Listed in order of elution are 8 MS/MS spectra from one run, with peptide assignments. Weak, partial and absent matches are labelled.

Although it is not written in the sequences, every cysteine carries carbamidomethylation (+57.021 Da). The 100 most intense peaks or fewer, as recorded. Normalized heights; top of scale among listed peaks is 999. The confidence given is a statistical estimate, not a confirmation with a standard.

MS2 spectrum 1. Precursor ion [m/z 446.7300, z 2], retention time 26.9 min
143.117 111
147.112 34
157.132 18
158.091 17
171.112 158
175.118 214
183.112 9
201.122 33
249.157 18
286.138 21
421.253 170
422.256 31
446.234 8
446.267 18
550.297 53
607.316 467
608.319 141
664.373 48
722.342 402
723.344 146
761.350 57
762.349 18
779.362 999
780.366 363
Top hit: LGN[+0.9840]GEFVR (confidence 99%)
Matched intensity: 95%
Order not shown by the fragments: F6-V7
Peak assignments: 175.118 -> y1+ | 421.253 -> y3+ | 550.297 -> y4+ | 607.316 -> y5+ | 722.342 -> y6+ | 779.362 -> y7+ | 171.112 -> b2+ | 286.138 -> b3+ | 158.091 -> y1-NH3+ | 761.350 -> y7-H2O+ | 143.117 -> a2+ | 422.256 -> y3+ iso1 | 608.319 -> y5+ iso1 | 723.344 -> y6+ iso1 | 762.349 -> y7-H2O+ iso1 | 780.366 -> y7+ iso1

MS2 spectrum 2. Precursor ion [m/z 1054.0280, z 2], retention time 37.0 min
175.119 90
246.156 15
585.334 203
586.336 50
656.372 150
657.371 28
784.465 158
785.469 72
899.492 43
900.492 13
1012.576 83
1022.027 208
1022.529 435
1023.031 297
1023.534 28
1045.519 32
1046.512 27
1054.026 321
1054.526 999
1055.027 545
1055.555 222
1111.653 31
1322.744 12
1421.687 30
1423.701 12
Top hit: YGQAATQ[+0.9840]QM[+15.9949]VLDKAPEIAR (confidence 30%) or YGQAATQQ[+0.9840]M[+15.9949]VLDKAPEIAR (confidence 25%) or YGQ[+0.9840]AATQQM[+15.9949]VLDKAPEIAR (confidence 25%) or YGQAATQQM[+15.9949]VLDKAPEIAR isolated at M+1 (confidence 10%)
The extra dalton could be deamidation or an isotope peak.
Peak assignments (best match): 175.119 -> y1+ | 246.156 -> y2+ | 585.334 -> y5+ | 656.372 -> y6+ | 784.465 -> y7+ | 899.492 -> y8+ | 1012.576 -> y9+ | 1111.653 -> y10+ | 1322.744 -> y12-CH4SO+ | 1022.027 -> prec-CH4SO++ | 1045.519 -> prec-NH3++ | 1054.026 -> prec++ | 586.336 -> y5+ iso1 | 657.371 -> y6+ iso1 | 785.469 -> y7+ iso1 | 900.492 -> y8+ iso1 | 1022.529 -> prec-CH4SO++ iso1 | 1023.031 -> prec-CH4SO++ iso2 | 1023.534 -> prec-CH4SO++ iso3

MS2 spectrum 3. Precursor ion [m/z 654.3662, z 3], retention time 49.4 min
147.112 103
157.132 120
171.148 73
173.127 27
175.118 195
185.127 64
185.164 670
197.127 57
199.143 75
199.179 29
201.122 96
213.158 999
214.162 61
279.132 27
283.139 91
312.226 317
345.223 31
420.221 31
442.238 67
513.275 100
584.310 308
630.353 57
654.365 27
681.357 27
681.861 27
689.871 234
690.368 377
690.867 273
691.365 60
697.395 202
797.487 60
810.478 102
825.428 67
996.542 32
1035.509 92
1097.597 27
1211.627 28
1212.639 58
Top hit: VLVVGNPANTN[+0.9840]ALIAASHAK (confidence 95%)
Matched intensity: 83%
Order not shown by the fragments: V1-L2, V4-N6, P7-A8, N11-A12, S17-A19
Peak assignments: 147.112 -> y1+ | 442.238 -> y4+ | 513.275 -> y5+ | 584.310 -> y6+ | 697.395 -> y7+ | 810.478 -> y8+ | 996.542 -> y10+ | 1097.597 -> y11+ | 1211.627 -> y12+ | 690.368 -> y14++ | 825.428 -> y17++ | 213.158 -> b2+ | 312.226 -> b3+ | 201.122 -> y2-NH3+ | 681.357 -> y14-H2O++ | 185.164 -> a2+ | 654.365 -> prec+++ | 157.132 -> int. AL-CO | 171.148 -> int. VV-CO | 185.127 -> int. AL | 199.143 -> int. VV | 283.139 -> int. NPA | 214.162 -> b2+ iso1 | 681.861 -> y14-H2O++ iso1 | 690.867 -> y14++ iso1 | 691.365 -> y14++ iso2

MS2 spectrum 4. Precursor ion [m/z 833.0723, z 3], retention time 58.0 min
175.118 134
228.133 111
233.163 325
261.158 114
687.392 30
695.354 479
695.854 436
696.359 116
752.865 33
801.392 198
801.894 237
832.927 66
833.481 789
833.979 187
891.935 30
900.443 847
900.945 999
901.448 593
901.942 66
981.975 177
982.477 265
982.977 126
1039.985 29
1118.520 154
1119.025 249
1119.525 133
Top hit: IFGTDYPTPDGTCIRDYIHVR isolated at M+1 (confidence 90%)
Matched intensity: 83%
Order not shown by the fragments: I1-F2, G3-D5, P7-T8, G11-D16, Y17-V20
Peak assignments: 175.118 -> y1+ | 687.392 -> y5+ | 695.354 -> y11++ | 752.865 -> y12++ | 801.392 -> y13++ | 900.443 -> y15++ | 981.975 -> y16++ | 1118.520 -> y19++ | 261.158 -> b2+ | 891.935 -> y15-NH3++ | 233.163 -> a2+ | 695.854 -> y11++ iso1 | 696.359 -> y11++ iso2 | 801.894 -> y13++ iso1 | 900.945 -> y15++ iso1 | 901.448 -> y15++ iso2 | 901.942 -> y15++ iso3 | 982.477 -> y16++ iso1 | 982.977 -> y16++ iso2 | 1119.025 -> y19++ iso1 | 1119.525 -> y19++ iso2

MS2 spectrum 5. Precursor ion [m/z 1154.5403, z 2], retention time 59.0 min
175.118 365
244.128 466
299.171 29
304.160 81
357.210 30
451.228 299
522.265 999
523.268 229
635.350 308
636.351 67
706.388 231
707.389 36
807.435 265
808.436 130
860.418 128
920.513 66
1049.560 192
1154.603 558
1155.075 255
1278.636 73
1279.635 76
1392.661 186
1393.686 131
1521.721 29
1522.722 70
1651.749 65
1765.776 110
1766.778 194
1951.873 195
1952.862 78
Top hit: SGVIGQDEENNDELTAIAFER isolated at M+1 (confidence 90%) or SGVIGQ[+0.9840]DEENNDELTAIAFER (confidence 5%)
The extra dalton could be deamidation or an isotope peak.
Matched intensity: 76%
Order not shown by the fragments: S1-V3, G5-Q6, D7-E8, N11-D12
Peak assignments (best match): 175.118 -> y1+ | 304.160 -> y2+ | 451.228 -> y3+ | 522.265 -> y4+ | 635.350 -> y5+ | 706.388 -> y6+ | 807.435 -> y7+ | 920.513 -> y8+ | 1049.560 -> y9+ | 1278.636 -> y11+ | 1392.661 -> y12+ | 1521.721 -> y13+ | 1765.776 -> y15+ | 244.128 -> b3+ | 357.210 -> b4+ | 299.171 -> int. IGQ | 523.268 -> y4+ iso1 | 636.351 -> y5+ iso1 | 707.389 -> y6+ iso1 | 808.436 -> y7+ iso1 | 1279.635 -> y11+ iso1 | 1522.722 -> y13+ iso1 | 1766.778 -> y15+ iso1

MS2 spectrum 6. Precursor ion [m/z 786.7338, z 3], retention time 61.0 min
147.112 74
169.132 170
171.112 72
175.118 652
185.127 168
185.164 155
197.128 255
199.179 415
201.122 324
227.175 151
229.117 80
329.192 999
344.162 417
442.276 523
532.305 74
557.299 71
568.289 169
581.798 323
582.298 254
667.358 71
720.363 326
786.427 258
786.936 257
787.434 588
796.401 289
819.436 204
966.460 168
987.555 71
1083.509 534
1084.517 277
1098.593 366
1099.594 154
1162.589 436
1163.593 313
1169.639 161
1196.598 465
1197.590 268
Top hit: HIM[+15.9949]AVVEATDLPVMIYDIPGR isolated at M+2 (confidence 90%)
Matched intensity: 50%
Order not shown by the fragments: H1-V5, A8-D10, P12-I15, P19-G20
Peak assignments: 175.118 -> y1+ | 329.192 -> y3+ | 442.276 -> y4+ | 557.299 -> y5+ | 720.363 -> y6+ | 568.289 -> b5+ | 667.358 -> b6+ | 796.401 -> b7+ | 1083.509 -> b10+ | 1196.598 -> b11+ | 169.132 -> int. PV-CO | 171.112 -> int. AV | 197.128 -> int. PV | 201.122 -> int. VE-CO | 229.117 -> int. VE | 1084.517 -> b10+ iso1

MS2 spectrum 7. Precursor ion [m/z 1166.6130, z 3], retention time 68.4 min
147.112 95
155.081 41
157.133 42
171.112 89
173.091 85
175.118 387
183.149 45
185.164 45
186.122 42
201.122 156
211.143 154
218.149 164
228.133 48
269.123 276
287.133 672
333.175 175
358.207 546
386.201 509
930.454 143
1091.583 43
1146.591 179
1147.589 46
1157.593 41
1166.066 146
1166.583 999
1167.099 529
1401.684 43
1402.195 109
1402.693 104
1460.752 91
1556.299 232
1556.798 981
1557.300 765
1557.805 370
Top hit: ATNVPLVAEQYEPAHGVFIGASVASEVTAAALDAK isolated at M+1 (confidence 90%)
Matched intensity: 62%
Order not shown by the fragments: A1-T2, P5-V7, A8-I19, G20-V23, A24-L32
Peak assignments: 147.112 -> y1+ | 218.149 -> y2+ | 333.175 -> y3+ | 1146.591 -> y12+ | 1460.752 -> y16+ | 1401.684 -> y28++ | 1556.299 -> y31++ | 173.091 -> b2+ | 287.133 -> b3+ | 386.201 -> b4+ | 201.122 -> y2-NH3+ | 1556.798 -> y17-NH3+ | 155.081 -> b2-H2O+ | 269.123 -> b3-H2O+ | 358.207 -> a4+ | 171.112 -> int. VA | 183.149 -> int. PL-CO | 211.143 -> int. PL | 1147.589 -> y12+ iso1 | 1402.195 -> y28++ iso1 | 1402.693 -> y28++ iso2 | 1557.805 -> y17-NH3+ iso1

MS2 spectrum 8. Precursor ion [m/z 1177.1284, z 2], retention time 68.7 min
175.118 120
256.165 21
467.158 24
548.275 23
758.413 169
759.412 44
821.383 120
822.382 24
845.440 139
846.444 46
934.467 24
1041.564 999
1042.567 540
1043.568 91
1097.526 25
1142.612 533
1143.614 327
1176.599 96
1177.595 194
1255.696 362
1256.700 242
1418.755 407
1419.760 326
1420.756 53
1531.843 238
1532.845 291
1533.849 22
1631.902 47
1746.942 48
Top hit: IASMGFDVLYLTPVSPIGTTNR isolated at M+1 (confidence 90%)
Matched intensity: 92%
Order not shown by the fragments: I1-V8, P13-V14, P16-I17, G18-N21
Peak assignments: 175.118 -> y1+ | 548.275 -> y5+ | 758.413 -> y7+ | 845.440 -> y8+ | 1041.564 -> y10+ | 1142.612 -> y11+ | 1255.696 -> y12+ | 1418.755 -> y13+ | 1531.843 -> y14+ | 821.383 -> b8+ | 934.467 -> b9+ | 1097.526 -> b10+ | 759.412 -> y7+ iso1 | 822.382 -> b8+ iso1 | 846.444 -> y8+ iso1 | 1042.567 -> y10+ iso1 | 1043.568 -> y10+ iso2 | 1143.614 -> y11+ iso1 | 1256.700 -> y12+ iso1 | 1419.760 -> y13+ iso1 | 1420.756 -> y13+ iso2 | 1532.845 -> y14+ iso1 | 1533.849 -> y14+ iso2

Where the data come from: Protein cleavage by trypsin. Instrument of acquisition: Q Exactive.